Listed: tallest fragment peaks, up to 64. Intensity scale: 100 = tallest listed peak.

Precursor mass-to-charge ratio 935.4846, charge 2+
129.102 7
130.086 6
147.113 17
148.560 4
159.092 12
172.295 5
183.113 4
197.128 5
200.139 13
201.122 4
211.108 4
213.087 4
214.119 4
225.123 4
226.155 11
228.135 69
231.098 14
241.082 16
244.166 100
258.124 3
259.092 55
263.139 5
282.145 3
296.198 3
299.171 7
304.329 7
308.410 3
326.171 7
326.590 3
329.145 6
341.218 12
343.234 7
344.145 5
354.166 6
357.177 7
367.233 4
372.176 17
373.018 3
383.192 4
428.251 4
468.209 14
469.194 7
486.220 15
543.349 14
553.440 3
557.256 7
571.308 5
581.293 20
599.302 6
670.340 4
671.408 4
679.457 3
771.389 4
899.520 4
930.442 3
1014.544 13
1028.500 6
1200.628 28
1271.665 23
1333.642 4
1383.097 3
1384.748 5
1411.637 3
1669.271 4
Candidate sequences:
- EEINLAWDEVQSLVPK 99%
Modifications: none; Chemical formula: C84H132N20O28; Mass error: +1.4 ppm; Intensity explained: 83%; Cleavages seen: 12 of 15; Observed mass: 1868.955 Da
Peak assignments:
y1-H2O: 129.102
y1-NH3: 130.086
y1: 147.113
imm. W: 159.092
internal-SL-H2O: 183.113
internal-VP: 197.128
internal-IN-CO: 200.139
internal-SL: 201.122
y2-H2O: 226.155
internal-IN: 228.135
a2: 231.098
b2-H2O: 241.082
y2: 244.166
internal-AW: 258.124
b2: 259.092
internal-NLA: 299.171
internal-INL: 341.218
y3: 343.234
internal-DEV: 344.145
b3-H2O: 354.166
internal-EIN: 357.177
b3: 372.176
internal-VQSL: 428.251
b4-H2O: 468.209
b4-NH3: 469.194
b4: 486.220
y5: 543.349
a5: 571.308
b5-H2O: 581.293
b5: 599.302
b6: 670.340
y6: 671.408
y8: 899.520
y9: 1014.544
y10: 1200.628
y11: 1271.665
y12: 1384.748

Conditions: Proteins were subjected to digestion with trypsin. The spectra were recorded on Q Exactive.